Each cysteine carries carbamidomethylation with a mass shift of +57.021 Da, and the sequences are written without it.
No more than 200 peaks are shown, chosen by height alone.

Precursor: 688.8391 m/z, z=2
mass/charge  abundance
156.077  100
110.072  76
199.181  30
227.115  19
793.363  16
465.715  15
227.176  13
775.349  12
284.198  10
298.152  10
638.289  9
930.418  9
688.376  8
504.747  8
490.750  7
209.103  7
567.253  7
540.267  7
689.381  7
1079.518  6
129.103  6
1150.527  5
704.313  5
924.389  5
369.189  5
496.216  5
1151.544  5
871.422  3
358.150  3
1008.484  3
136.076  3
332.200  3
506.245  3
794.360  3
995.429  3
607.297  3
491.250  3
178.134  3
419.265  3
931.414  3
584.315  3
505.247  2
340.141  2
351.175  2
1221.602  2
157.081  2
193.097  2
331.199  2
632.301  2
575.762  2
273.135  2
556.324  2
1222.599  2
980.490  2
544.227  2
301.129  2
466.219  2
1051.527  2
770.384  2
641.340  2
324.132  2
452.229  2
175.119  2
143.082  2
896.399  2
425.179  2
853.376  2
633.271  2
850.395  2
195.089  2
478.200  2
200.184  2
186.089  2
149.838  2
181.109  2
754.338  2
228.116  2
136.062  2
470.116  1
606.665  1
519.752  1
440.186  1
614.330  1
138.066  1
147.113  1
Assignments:
| m/z | ion |
|---|---|
| 110.072 | immonium H |
| 136.076 | immonium Y |
| 138.066 | y1-H2O |
| 143.082 | int AA |
| 156.077 | y1 |
| 157.081 | y1 M+1 |
| 195.089 | int HG |
| 199.181 | a2 |
| 200.184 | a2 M+1 |
| 209.103 | y2-H2O |
| 227.115 | y2 |
| 227.176 | b2 |
| 228.116 | y2 M+1 |
| 273.135 | int YH-CO |
| 284.198 | b3 |
| 298.152 | y3 |
| 301.129 | int YH |
| 324.132 | int HGE |
| 351.175 | y4-H2O |
| 358.150 | int GYH |
| 369.189 | y4 |
| 425.179 | int HGET |
| 465.715 | y9²⁺ |
| 466.219 | y9²⁺ M+1 |
| 504.747 | b9²⁺ |
| 505.247 | b9²⁺ M+1 |
| 506.245 | y5 |
| 540.267 | b10²⁺ |
| 556.324 | a5 |
| 575.762 | y11²⁺ |
| 584.315 | b5 |
| 607.297 | y6 |
| 632.301 | y12²⁺ |
| 641.340 | b6 |
| 770.384 | b7 |
| 775.349 | y8-H2O |
| 793.363 | y8 |
| 794.360 | y8 M+1 |
| 871.422 | b8 |
| 930.418 | y9 |
| 931.414 | y9 M+1 |
| 980.490 | a9 |
| 1008.484 | b9 |
| 1051.527 | a10 |
| 1079.518 | b10 |
| 1221.602 | b12 |
| 1222.599 | b12 M+1 |
Best match: LIGYHGETHAAAH (99%)
PTMs: none
Mass error: +0.3 ppm
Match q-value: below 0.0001
Source protein: ATP synthase subunit G (NCU00644, Q7SI08)
Neutral mass: 1375.664 Da
Order not fixed by the main ion series: none

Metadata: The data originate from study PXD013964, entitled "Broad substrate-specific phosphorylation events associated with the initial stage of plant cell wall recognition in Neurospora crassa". Sample from Neurospora crassa. Sample conditions: strain: FGSC 2489; genotype: wild type; medium: Vogel's salts, pre-grown on 2% sucrose; treatment: D-xylose; dose: 2 mM; time: 2 minute. Digestion: trypsin. Note that the instrument was Q Exactive.